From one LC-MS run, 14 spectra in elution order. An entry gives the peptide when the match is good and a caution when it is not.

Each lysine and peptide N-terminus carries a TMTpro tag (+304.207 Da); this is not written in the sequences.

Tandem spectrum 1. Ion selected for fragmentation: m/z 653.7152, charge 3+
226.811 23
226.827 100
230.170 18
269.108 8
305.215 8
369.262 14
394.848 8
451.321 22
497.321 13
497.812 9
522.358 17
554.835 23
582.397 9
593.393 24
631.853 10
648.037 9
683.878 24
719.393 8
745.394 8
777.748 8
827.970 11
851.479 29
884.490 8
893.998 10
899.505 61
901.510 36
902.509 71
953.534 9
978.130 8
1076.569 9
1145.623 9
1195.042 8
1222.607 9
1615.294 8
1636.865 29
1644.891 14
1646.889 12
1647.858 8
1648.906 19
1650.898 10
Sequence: KQQN(deam)EEAAK (fair) / KQ(deam)QNEEAAK (speculative) / KQQ(deam)NEEAAK (speculative)
The doubt is over which residue is modified.
Neutral mass: 1958.124 Da
Peak annotations, taking the likeliest candidate:
226.811 23 n/a
226.827 100 n/a
230.170 18 n/a
269.108 8 n/a
305.215 8 whole tag
369.262 14 b1++
394.848 8 n/a
451.321 22 y1
497.321 13 b3++
497.812 9 n/a
522.358 17 y2
554.835 23 b4++
582.397 9 n/a
593.393 24 y3
631.853 10 n/a
648.037 9 parent-NH3+++
683.878 24 b6++
719.393 8 b7++
745.394 8 n/a
777.748 8 n/a
827.970 11 n/a
851.479 29 y5
884.490 8 n/a
893.998 10 n/a
899.505 61 n/a
901.510 36 n/a
902.509 71 n/a
953.534 9 n/a
978.130 8 n/a
1076.569 9 n/a
1145.623 9 n/a
1195.042 8 n/a
1222.607 9 n/a
1615.294 8 n/a
1636.865 29 n/a
1644.891 14 n/a
1646.889 12 n/a
1647.858 8 n/a
1648.906 19 n/a
1650.898 10 n/a

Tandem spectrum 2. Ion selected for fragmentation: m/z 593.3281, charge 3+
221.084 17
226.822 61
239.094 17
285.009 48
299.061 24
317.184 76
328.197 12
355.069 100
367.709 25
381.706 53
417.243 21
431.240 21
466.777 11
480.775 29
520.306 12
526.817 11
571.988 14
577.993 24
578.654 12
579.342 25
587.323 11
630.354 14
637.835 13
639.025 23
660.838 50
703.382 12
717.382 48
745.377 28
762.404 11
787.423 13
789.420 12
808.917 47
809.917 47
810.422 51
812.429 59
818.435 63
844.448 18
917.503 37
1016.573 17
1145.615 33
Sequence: RGDEVVTSS(fo)GILGR (good)
Molecular formula: C68[13C]7H129N21[15N]2O26; Mass error: -1.7 ppm; Backbone bonds with an ion: 7 of 13; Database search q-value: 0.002; Neutral mass: 1776.962 Da
Peak annotations:
221.084 17 n/a
226.822 61 n/a
239.094 17 n/a
285.009 48 n/a
299.061 24 n/a
317.184 76 b3++
328.197 12 y3-NH3
355.069 100 n/a
367.709 25 n/a
381.706 53 b4++
417.243 21 n/a
431.240 21 b5++
466.777 11 n/a
480.775 29 b6++
520.306 12 n/a
526.817 11 n/a
571.988 14 n/a
577.993 24 n/a
578.654 12 n/a
579.342 25 n/a
587.323 11 parent-H2O+++
630.354 14 y6
637.835 13 n/a
639.025 23 n/a
660.838 50 b10++
703.382 12 n/a
717.382 48 y7
745.377 28 b4-NH3
762.404 11 b4
787.423 13 n/a
789.420 12 n/a
808.917 47 n/a
809.917 47 n/a
810.422 51 n/a
812.429 59 n/a
818.435 63 y8
844.448 18 b5-NH3
917.503 37 y9
1016.573 17 y10
1145.615 33 y11

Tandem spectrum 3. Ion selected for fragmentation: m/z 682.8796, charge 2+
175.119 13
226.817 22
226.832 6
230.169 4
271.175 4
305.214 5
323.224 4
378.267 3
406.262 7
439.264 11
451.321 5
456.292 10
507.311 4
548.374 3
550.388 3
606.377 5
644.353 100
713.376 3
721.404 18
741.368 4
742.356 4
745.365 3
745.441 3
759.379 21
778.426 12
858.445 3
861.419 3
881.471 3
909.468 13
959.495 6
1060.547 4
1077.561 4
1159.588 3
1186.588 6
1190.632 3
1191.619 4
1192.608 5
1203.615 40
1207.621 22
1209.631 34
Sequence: TTVN(deam)GMPALR (firm)
Molecular formula: C52[13C]7H102N14[15N]2O18S; Mass error: -0.6 ppm; Backbone bonds with an ion: 8 of 9; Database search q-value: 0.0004; Neutral mass: 1363.745 Da
Peak annotations:
175.119 13 y1
226.817 22 n/a
226.832 6 n/a
230.169 4 n/a
271.175 4 y2-NH3
305.214 5 whole tag
323.224 4 n/a
378.267 3 a1
406.262 7 b1
439.264 11 y4-NH3
451.321 5 n/a
456.292 10 y4
507.311 4 b2
548.374 3 n/a
550.388 3 n/a
606.377 5 b3
644.353 100 y6
713.376 3 n/a
721.404 18 b4
741.368 4 n/a
742.356 4 y7-NH3
745.365 3 n/a
745.441 3 n/a
759.379 21 y7
778.426 12 b5
858.445 3 y8
861.419 3 n/a
881.471 3 a6
909.468 13 b6
959.495 6 y9
1060.547 4 n/a
1077.561 4 b8
1159.588 3 n/a
1186.588 6 n/a
1190.632 3 b9
1191.619 4 n/a
1192.608 5 n/a
1203.615 40 n/a
1207.621 22 n/a
1209.631 34 n/a

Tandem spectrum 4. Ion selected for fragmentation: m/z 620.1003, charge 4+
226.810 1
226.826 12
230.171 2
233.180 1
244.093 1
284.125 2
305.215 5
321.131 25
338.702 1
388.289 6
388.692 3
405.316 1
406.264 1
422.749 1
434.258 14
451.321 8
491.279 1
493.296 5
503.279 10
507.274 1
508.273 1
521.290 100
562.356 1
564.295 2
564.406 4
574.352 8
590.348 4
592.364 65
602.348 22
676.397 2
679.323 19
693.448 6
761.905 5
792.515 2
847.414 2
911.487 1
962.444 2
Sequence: S(fo)SGDPADQKYVELK (speculative) / SS(fo)GDPADQKYVELK (speculative)
The doubt is over which residue is modified.
Neutral mass: 2476.372 Da
Peak annotations, taking the likeliest candidate:
226.810 1 n/a
226.826 12 n/a
230.171 2 n/a
233.180 1 n/a
244.093 1 n/a
284.125 2 n/a
305.215 5 whole tag
321.131 25 n/a
338.702 1 n/a
388.289 6 n/a
388.692 3 n/a
405.316 1 n/a
406.264 1 n/a
422.749 1 n/a
434.258 14 n/a
451.321 8 y1
491.279 1 n/a
493.296 5 n/a
503.279 10 n/a
507.274 1 b2
508.273 1 n/a
521.290 100 n/a
562.356 1 n/a
564.295 2 b3
564.406 4 y2
574.352 8 n/a
590.348 4 n/a
592.364 65 n/a
602.348 22 n/a
676.397 2 n/a
679.323 19 b4
693.448 6 y3
761.905 5 b9++
792.515 2 y4
847.414 2 b6
911.487 1 n/a
962.444 2 b7

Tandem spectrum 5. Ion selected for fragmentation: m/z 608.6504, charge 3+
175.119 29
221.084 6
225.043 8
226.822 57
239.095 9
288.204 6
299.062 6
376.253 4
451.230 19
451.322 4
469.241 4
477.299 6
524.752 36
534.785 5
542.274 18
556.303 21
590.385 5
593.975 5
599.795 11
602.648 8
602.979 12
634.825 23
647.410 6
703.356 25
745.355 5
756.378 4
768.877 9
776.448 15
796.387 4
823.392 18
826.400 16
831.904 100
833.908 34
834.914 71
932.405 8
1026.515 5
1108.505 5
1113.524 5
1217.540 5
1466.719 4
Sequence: ATLGEVGNAEHMLR, carrying a sodium ion in place of a proton (+21.982 Da) at an undetermined site (good)
Neutral mass: 1822.929 Da
Peak annotations:
175.119 29 y1
221.084 6 n/a
225.043 8 n/a
226.822 57 n/a
239.095 9 n/a
288.204 6 y2
299.062 6 n/a
376.253 4 b1
451.230 19 n/a
451.322 4 n/a
469.241 4 n/a
477.299 6 b2
524.752 36 n/a
534.785 5 n/a
542.274 18 n/a
556.303 21 y4
590.385 5 b3
593.975 5 n/a
599.795 11 n/a
602.648 8 parent-H2O+++
602.979 12 parent-NH3+++
634.825 23 n/a
647.410 6 b4
703.356 25 b11++
745.355 5 n/a
756.378 4 y6
768.877 9 b12++
776.448 15 n/a
796.387 4 n/a
823.392 18 n/a
826.400 16 n/a
831.904 100 n/a
833.908 34 n/a
834.914 71 n/a
932.405 8 n/a
1026.515 5 y9
1108.505 5 n/a
1113.524 5 n/a
1217.540 5 y11-NH3
1466.719 4 n/a

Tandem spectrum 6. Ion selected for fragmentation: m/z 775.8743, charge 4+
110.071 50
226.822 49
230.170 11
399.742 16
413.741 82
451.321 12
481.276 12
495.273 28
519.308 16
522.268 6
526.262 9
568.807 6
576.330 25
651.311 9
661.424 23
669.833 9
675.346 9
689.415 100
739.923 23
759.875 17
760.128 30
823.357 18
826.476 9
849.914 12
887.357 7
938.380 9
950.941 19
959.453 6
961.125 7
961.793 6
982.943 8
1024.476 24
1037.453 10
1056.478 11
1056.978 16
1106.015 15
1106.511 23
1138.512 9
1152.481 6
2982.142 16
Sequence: VDGLHYFSDNKDVDGDQ(deam)TYM(ox)R (fair)
Neutral mass: 3099.468 Da
Peak annotations:
110.071 50 imm H
226.822 49 n/a
230.170 11 n/a
399.742 16 n/a
413.741 82 b5++
451.321 12 n/a
481.276 12 n/a
495.273 28 b6++
519.308 16 b2
522.268 6 y4-CH4SO
526.262 9 n/a
568.807 6 b7++
576.330 25 b3
651.311 9 y5-CH4SO
661.424 23 a4
669.833 9 b9++
675.346 9 n/a
689.415 100 b4
739.923 23 n/a
759.875 17 parent-CH4SO++++
760.128 30 parent-CH4SO++++ iso1
823.357 18 y7-CH4SO
826.476 9 b5
849.914 12 n/a
887.357 7 y7
938.380 9 y8-CH4SO
950.941 19 y14-CH4SO++
959.453 6 n/a
961.125 7 n/a
961.793 6 n/a
982.943 8 y14++
1024.476 24 y15-CH4SO++
1037.453 10 y9-CH4SO
1056.478 11 y15++
1056.978 16 y15++ iso1
1106.015 15 n/a
1106.511 23 n/a
1138.512 9 n/a
1152.481 6 y10-CH4SO
2982.142 16 n/a

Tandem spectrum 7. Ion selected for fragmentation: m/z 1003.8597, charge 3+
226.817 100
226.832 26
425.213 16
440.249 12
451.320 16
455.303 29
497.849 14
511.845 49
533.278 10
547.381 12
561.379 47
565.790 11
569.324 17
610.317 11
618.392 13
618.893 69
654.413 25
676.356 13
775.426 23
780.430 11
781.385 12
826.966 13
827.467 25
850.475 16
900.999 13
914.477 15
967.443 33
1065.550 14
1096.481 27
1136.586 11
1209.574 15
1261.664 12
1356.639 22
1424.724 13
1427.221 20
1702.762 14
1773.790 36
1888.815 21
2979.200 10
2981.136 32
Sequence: KATIVN(deam)AGSSDFLEGEQVEYSR (firm)
Molecular formula: C119[13C]14H211N29[15N]4O45; Mass error: -0.5 ppm; Backbone bonds with an ion: 11 of 21; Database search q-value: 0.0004; Neutral mass: 3008.557 Da
Peak annotations:
226.817 100 n/a
226.832 26 n/a
425.213 16 y3
440.249 12 n/a
451.320 16 n/a
455.303 29 b3++
497.849 14 n/a
511.845 49 b4++
533.278 10 n/a
547.381 12 n/a
561.379 47 b5++
565.790 11 n/a
569.324 17 n/a
610.317 11 n/a
618.392 13 n/a
618.893 69 b6++
654.413 25 b7++
676.356 13 n/a
775.426 23 n/a
780.430 11 n/a
781.385 12 y6
826.966 13 n/a
827.467 25 b11++
850.475 16 n/a
900.999 13 b12++
914.477 15 n/a
967.443 33 y8
1065.550 14 n/a
1096.481 27 y9
1136.586 11 n/a
1209.574 15 y10
1261.664 12 n/a
1356.639 22 y11
1424.724 13 n/a
1427.221 20 n/a
1702.762 14 y15
1773.790 36 y16
1888.815 21 y17
2979.200 10 n/a
2981.136 32 n/a

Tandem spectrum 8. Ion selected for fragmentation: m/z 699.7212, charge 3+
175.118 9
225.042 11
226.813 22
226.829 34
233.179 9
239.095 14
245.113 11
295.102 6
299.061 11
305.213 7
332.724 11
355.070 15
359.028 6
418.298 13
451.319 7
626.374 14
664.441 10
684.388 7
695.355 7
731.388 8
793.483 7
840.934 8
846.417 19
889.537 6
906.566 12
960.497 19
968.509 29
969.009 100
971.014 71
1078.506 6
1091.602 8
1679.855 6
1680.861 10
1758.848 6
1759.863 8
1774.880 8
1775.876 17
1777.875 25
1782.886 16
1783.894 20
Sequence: LTD(-h2o)DDMTIIEGKR (speculative) / LTDD(-h2o)DMTIIEGKR (speculative) / LT(-h2o)DDDMTIIEGKR (speculative)
The doubt is over which residue is modified.
Neutral mass: 2096.142 Da
Peak annotations, taking the likeliest candidate:
175.118 9 y1
225.042 11 n/a
226.813 22 n/a
226.829 34 n/a
233.179 9 n/a
239.095 14 n/a
245.113 11 n/a
295.102 6 n/a
299.061 11 n/a
305.213 7 whole tag
332.724 11 y3++
355.070 15 n/a
359.028 6 n/a
418.298 13 b1
451.319 7 n/a
626.374 14 y8++
664.441 10 y3
684.388 7 n/a
695.355 7 n/a
731.388 8 b4
793.483 7 y4
840.934 8 n/a
846.417 19 b5
889.537 6 y5-NH3
906.566 12 y5
960.497 19 n/a
968.509 29 n/a
969.009 100 n/a
971.014 71 n/a
1078.506 6 b7
1091.602 8 n/a
1679.855 6 y12
1680.861 10 y12 iso1
1758.848 6 n/a
1759.863 8 n/a
1774.880 8 n/a
1775.876 17 n/a
1777.875 25 n/a
1782.886 16 n/a
1783.894 20 n/a

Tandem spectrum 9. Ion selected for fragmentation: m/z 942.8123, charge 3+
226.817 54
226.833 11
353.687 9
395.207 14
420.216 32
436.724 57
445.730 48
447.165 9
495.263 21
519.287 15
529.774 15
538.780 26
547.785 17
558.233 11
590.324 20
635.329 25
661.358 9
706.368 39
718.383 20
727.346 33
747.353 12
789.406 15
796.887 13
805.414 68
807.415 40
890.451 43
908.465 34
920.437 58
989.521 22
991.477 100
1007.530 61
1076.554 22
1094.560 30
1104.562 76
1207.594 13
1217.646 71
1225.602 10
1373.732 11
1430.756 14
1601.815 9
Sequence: N(deam)GGTATTVSMGNGGVLLADSGAAVSGTR (good)
Molecular formula: C109[13C]7H197N33[15N]2O44S; Mass error: +0.0 ppm; Backbone bonds with an ion: 19 of 27; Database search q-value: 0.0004; Neutral mass: 2825.415 Da
Peak annotations:
226.817 54 n/a
226.833 11 n/a
353.687 9 n/a
395.207 14 n/a
420.216 32 y4
436.724 57 n/a
445.730 48 n/a
447.165 9 n/a
495.263 21 n/a
519.287 15 y5
529.774 15 n/a
538.780 26 n/a
547.785 17 n/a
558.233 11 n/a
590.324 20 y6
635.329 25 b4
661.358 9 y7
706.368 39 b5
718.383 20 y8
727.346 33 n/a
747.353 12 n/a
789.406 15 b6-H2O
796.887 13 n/a
805.414 68 y9
807.415 40 b6
890.451 43 b7-H2O
908.465 34 b7
920.437 58 y10
989.521 22 b8-H2O
991.477 100 y11
1007.530 61 b8
1076.554 22 b9-H2O
1094.560 30 b9
1104.562 76 y12
1207.594 13 b10-H2O
1217.646 71 y13
1225.602 10 b10
1373.732 11 y15
1430.756 14 y16
1601.815 9 y18

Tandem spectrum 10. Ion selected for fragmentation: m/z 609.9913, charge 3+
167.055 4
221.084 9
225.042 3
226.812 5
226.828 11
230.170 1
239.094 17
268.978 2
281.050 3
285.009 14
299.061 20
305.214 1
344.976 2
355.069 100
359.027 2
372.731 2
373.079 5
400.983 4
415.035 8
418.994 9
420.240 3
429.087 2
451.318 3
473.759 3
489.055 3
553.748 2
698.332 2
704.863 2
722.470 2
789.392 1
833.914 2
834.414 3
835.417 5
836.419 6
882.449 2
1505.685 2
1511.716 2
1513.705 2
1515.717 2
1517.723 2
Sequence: DIFSDSDISAK with a sodium ion in place of a proton (+21.982 Da) (unlocalised) (tentative)
Neutral mass: 1826.952 Da
Peak annotations:
167.055 4 n/a
221.084 9 n/a
225.042 3 n/a
226.812 5 n/a
226.828 11 n/a
230.170 1 n/a
239.094 17 n/a
268.978 2 n/a
281.050 3 n/a
285.009 14 n/a
299.061 20 n/a
305.214 1 whole tag
344.976 2 n/a
355.069 100 n/a
359.027 2 n/a
372.731 2 n/a
373.079 5 n/a
400.983 4 n/a
415.035 8 n/a
418.994 9 n/a
420.240 3 b1
429.087 2 n/a
451.318 3 y1
473.759 3 y6++
489.055 3 n/a
553.748 2 n/a
698.332 2 n/a
704.863 2 y10++
722.470 2 y4
789.392 1 n/a
833.914 2 n/a
834.414 3 n/a
835.417 5 n/a
836.419 6 n/a
882.449 2 b5
1505.685 2 n/a
1511.716 2 n/a
1513.705 2 n/a
1515.717 2 n/a
1517.723 2 n/a

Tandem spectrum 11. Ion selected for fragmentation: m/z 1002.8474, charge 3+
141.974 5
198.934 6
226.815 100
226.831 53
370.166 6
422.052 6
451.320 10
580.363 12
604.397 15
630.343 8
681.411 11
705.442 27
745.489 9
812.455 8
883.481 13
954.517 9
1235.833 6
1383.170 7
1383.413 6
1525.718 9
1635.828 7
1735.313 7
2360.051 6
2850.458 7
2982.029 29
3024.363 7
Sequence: SLVTPSTGTEVAEADAM(ox)AAAMTEK selected as M+1 (good) / SLVTP(ox)STGTEVAEADAMAAAMTEK selected as M+1 (speculative)
The doubt is over which residue is modified.
Molecular formula: C114[13C]14H215N27[15N]4O46S2; Backbone bonds with an ion: 8 of 23; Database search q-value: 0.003; Neutral mass: 3005.520 Da (M+1 peak)
Peak annotations, taking the likeliest candidate:
141.974 5 n/a
198.934 6 n/a
226.815 100 n/a
226.831 53 n/a
370.166 6 n/a
422.052 6 n/a
451.320 10 y1
580.363 12 y2
604.397 15 b3
630.343 8 n/a
681.411 11 y3
705.442 27 b4
745.489 9 n/a
812.455 8 y4
883.481 13 y5
954.517 9 y6
1235.833 6 n/a
1383.170 7 n/a
1383.413 6 n/a
1525.718 9 n/a
1635.828 7 n/a
1735.313 7 n/a
2360.051 6 n/a
2850.458 7 n/a
2982.029 29 n/a
3024.363 7 n/a

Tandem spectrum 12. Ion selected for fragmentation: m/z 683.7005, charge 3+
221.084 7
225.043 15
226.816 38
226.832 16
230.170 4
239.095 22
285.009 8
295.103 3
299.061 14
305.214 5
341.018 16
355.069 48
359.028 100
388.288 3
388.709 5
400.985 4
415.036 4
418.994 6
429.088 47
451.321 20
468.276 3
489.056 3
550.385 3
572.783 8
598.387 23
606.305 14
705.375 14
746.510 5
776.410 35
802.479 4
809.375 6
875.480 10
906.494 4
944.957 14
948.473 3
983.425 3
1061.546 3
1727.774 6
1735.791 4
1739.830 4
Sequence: T(fo)GDVAVADADGFFK (good)
Molecular formula: C80[13C]14H143N17[15N]4O29; Mass error: +4.1 ppm; Backbone bonds with an ion: 8 of 13; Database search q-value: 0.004; Neutral mass: 2048.080 Da
Peak annotations:
221.084 7 n/a
225.043 15 n/a
226.816 38 n/a
226.832 16 n/a
230.170 4 n/a
239.095 22 n/a
285.009 8 n/a
295.103 3 n/a
299.061 14 n/a
305.214 5 whole tag
341.018 16 n/a
355.069 48 n/a
359.028 100 n/a
388.288 3 n/a
388.709 5 n/a
400.985 4 n/a
415.036 4 n/a
418.994 6 n/a
429.088 47 n/a
451.321 20 y1
468.276 3 n/a
489.056 3 n/a
550.385 3 n/a
572.783 8 n/a
598.387 23 y2
606.305 14 b3
705.375 14 b4
746.510 5 n/a
776.410 35 b5
802.479 4 y4
809.375 6 n/a
875.480 10 b6
906.494 4 n/a
944.957 14 n/a
948.473 3 n/a
983.425 3 n/a
1061.546 3 b8
1727.774 6 n/a
1735.791 4 n/a
1739.830 4 n/a

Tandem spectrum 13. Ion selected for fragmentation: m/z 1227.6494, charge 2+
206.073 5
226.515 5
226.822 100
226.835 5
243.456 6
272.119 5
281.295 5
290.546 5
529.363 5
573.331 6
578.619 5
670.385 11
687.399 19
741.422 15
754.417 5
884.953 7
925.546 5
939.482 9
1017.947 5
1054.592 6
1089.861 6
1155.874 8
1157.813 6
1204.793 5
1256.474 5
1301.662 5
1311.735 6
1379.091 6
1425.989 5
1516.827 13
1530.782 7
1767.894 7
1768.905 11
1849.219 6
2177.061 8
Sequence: GPVEHDGFSAVEAIAPGVIER (good)
Molecular formula: C103[13C]7H173N27[15N]2O34; Mass error: -1.3 ppm; Backbone bonds with an ion: 9 of 20; Neutral mass: 2453.284 Da
Peak annotations:
206.073 5 n/a
226.515 5 n/a
226.822 100 n/a
226.835 5 n/a
243.456 6 n/a
272.119 5 n/a
281.295 5 n/a
290.546 5 n/a
529.363 5 n/a
573.331 6 y5
578.619 5 n/a
670.385 11 y6
687.399 19 b4
741.422 15 y7
754.417 5 n/a
884.953 7 n/a
925.546 5 y9
939.482 9 b6
1017.947 5 n/a
1054.592 6 y10
1089.861 6 n/a
1155.874 8 n/a
1157.813 6 n/a
1204.793 5 n/a
1256.474 5 n/a
1301.662 5 b10
1311.735 6 y13
1379.091 6 n/a
1425.989 5 n/a
1516.827 13 n/a
1530.782 7 n/a
1767.894 7 y17
1768.905 11 y17 iso1
1849.219 6 n/a
2177.061 8 n/a

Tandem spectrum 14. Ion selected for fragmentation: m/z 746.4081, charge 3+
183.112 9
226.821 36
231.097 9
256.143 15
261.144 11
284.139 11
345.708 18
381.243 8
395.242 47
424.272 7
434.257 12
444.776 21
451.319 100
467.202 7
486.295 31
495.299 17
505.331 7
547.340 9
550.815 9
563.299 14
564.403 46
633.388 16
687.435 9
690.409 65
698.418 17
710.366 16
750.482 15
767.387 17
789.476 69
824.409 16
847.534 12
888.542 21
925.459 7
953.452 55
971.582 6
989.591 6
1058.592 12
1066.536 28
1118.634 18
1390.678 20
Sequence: EEFGGELID(-h2o)GGPWLK (good)
Molecular formula: C92[13C]14H159N19[15N]4O29; Mass error: -0.0 ppm; Backbone bonds with an ion: 12 of 14; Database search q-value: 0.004; Neutral mass: 2236.202 Da
Peak annotations:
183.112 9 n/a
226.821 36 n/a
231.097 9 n/a
256.143 15 int. PW-CO
261.144 11 n/a
284.139 11 int. PW
345.708 18 n/a
381.243 8 n/a
395.242 47 n/a
424.272 7 y4++
434.257 12 b1
444.776 21 n/a
451.319 100 y1
467.202 7 n/a
486.295 31 n/a
495.299 17 n/a
505.331 7 n/a
547.340 9 n/a
550.815 9 n/a
563.299 14 b2
564.403 46 y2
633.388 16 n/a
687.435 9 n/a
690.409 65 n/a
698.418 17 n/a
710.366 16 b3
750.482 15 y3
767.387 17 b4
789.476 69 n/a
824.409 16 b5
847.534 12 y4
888.542 21 n/a
925.459 7 a6
953.452 55 b6
971.582 6 n/a
989.591 6 n/a
1058.592 12 y7
1066.536 28 b7
1118.634 18 n/a
1390.678 20 b11

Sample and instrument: The protease here was trypsin. Mass spectrometer used: Orbitrap Fusion Lumos.